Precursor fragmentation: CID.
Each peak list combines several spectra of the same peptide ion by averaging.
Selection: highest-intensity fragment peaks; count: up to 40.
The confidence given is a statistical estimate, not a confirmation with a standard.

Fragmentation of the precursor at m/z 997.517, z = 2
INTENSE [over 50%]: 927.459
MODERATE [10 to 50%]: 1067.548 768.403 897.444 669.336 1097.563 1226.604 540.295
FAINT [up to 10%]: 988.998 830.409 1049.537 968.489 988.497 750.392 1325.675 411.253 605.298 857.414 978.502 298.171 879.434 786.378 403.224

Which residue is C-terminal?
R (arginine).

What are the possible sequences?
PLSIEEVEVAPPQAMEVR [very high, 99%]

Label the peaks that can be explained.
{"y3": 403.22, "y5": 605.30, "y7": 830.41, "y8": 927.46, "y10": 1097.56, "y11": 1226.60, "y12": 1325.68, "b3": 298.17, "b4": 411.25, "b5": 540.30, "b6": 669.34, "b7": 768.40, "b8": 897.44, "b10": 1067.55, "b7-H2O": 750.39, "b8-H2O": 879.43, "b9-H2O": 978.50, "b10-H2O": 1049.54, "precursor-H2O^2": 988.50, "precursor-NH3^2": 989.00}